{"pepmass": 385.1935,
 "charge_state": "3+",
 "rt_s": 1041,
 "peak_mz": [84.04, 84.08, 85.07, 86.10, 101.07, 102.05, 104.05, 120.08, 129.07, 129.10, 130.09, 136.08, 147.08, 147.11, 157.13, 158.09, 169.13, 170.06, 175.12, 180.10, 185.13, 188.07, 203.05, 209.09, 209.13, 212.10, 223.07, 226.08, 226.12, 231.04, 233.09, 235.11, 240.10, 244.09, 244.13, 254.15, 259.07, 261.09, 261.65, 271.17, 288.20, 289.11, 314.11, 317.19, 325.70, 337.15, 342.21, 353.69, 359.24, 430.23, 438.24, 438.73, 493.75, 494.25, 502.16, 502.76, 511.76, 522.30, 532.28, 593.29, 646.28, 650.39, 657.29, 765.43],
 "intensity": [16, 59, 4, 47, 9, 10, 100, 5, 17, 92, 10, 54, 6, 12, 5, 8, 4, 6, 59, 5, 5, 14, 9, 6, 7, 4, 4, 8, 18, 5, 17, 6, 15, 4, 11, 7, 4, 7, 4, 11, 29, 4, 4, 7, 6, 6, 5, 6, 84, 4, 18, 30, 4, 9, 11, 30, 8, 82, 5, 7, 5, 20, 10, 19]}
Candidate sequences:
* MEQDKYALR (prob. 99%)
PTMs: none | Molecular formula: C49H80N14O16S | Explained intensity: 70% | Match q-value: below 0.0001 | Protein: Trifunctional enzyme subunit beta, mitochondrial (Hadhb, Q60587) | Location: 240-248 | Species: Rattus norvegicus | Neutral mass: 1152.559 Da | Order not shown by the fragments: none
Assigned peaks:
84.04  imm(E-H2O)
84.08  imm(K-NH3)
86.10  imm(L/I)
101.07  imm(Q)
102.05  imm(E)
104.05  imm(M)
136.08  imm(Y)
157.13  internal AL-CO
158.09  y1-NH3
175.12  y1
185.13  internal AL
233.09  a2
235.11  internal YA
244.09  internal QD
244.13  internal DK
261.09  b2
261.65  y4²⁺
271.17  y2-NH3
288.20  y2
317.19  y5-NH3²⁺
325.70  y5²⁺
342.21  y3-NH3
359.24  y3
438.24  y7-H2O²⁺
438.73  y7-NH3²⁺
502.76  y8-H2O²⁺
511.76  y8²⁺
522.30  y4
650.39  y5
765.43  y6

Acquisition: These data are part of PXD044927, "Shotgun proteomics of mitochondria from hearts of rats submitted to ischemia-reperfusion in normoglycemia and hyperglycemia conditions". The biological material was derived from Rattus norvegicus. Sample details: material: cardiac mitochondria; treatment: ex vivo ischemia-reperfusion; medium: hyperglycemic Krebs-Henseleit buffer. Proteins were cut into peptides with trypsin. Mass spectrometer: Q Exactive HF.